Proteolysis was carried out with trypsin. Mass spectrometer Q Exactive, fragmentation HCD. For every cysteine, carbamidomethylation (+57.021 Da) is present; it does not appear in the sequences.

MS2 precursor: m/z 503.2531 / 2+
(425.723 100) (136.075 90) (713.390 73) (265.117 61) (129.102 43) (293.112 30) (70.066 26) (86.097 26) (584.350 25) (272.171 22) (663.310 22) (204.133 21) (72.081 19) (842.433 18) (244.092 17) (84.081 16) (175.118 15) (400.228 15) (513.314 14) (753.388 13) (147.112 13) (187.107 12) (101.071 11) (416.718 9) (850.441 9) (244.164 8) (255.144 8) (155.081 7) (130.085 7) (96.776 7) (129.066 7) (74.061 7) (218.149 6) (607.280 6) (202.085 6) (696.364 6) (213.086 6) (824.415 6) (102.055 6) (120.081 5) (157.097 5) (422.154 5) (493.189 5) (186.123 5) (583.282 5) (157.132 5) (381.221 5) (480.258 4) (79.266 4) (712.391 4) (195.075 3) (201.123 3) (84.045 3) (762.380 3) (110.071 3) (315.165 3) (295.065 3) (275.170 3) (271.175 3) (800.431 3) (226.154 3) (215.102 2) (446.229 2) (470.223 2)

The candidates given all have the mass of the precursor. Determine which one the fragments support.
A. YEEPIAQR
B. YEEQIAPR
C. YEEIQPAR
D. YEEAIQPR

Select D (YEEAIQPR). Count of matched b and y ions: 6 for A, 8 for B, 7 for C and 10 for D.

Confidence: 99%
Annotation:
y1 175.118
y2 272.171
y3 400.228
y4 513.314
y5 584.350
y6 713.390
y7 842.433
b2 293.112
b3 422.154
b4 493.189
y2-NH3 255.144
y6-NH3 696.364
y7-H2O 824.415
a2 265.117
immonium P 70.066
immonium E-H2O 84.045
immonium L/I 86.097
immonium Q 101.071
immonium E 102.055
immonium Y 136.075